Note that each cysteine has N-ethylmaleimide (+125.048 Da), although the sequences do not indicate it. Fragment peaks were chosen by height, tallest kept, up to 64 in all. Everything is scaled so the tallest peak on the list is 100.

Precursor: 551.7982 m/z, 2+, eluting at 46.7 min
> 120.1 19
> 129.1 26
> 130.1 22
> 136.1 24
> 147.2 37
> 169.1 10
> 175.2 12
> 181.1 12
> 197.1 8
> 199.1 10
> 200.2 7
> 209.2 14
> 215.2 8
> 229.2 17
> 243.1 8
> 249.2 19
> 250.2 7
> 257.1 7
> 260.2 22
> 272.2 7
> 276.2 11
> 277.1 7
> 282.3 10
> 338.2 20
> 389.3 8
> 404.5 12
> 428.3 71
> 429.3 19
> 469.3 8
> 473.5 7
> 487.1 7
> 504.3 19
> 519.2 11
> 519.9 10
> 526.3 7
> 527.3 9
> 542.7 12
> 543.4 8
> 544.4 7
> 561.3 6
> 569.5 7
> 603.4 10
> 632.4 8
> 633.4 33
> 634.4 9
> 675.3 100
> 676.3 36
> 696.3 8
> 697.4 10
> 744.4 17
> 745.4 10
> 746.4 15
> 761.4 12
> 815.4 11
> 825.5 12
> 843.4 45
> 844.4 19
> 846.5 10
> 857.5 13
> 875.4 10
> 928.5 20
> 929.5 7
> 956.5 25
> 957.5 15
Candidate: [Acetyl]-DVFRDPALK
Probability correct: 80%
Could also be: something unlisted, 20%
Measured neutral mass: 1101.582 Da
Annotated peaks: y1 = 147.2; y2 = 260.2; y4 = 428.3; y7 = 846.5; y8²⁺ = 473.5; b2 = 257.1; b5 = 675.3; b7 = 843.4; b8 = 956.5; y1-H2O = 129.1; y5-NH3 = 526.3; b7-H2O = 825.5; a2 = 229.2; a6 = 744.4; a7 = 815.4; y8-NH3 or a8 = 928.5; immonium F = 120.1; y4 iso1 = 429.3; b5 iso1 = 676.3; b7 iso1 = 844.4; b8 iso1 = 957.5

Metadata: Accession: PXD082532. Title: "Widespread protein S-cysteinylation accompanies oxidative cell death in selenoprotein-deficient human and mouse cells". Species in the dataset: Homo sapiens and Mus musculus. Recorded for this sample: extract: in-gel tryptic digest. Digestion of the proteins employed trypsin. Peptides were fragmented with HCD and the spectra were recorded on Orbitrap Fusion Lumos. Fragments were measured at unit resolution, so match them within 0.5 m/z.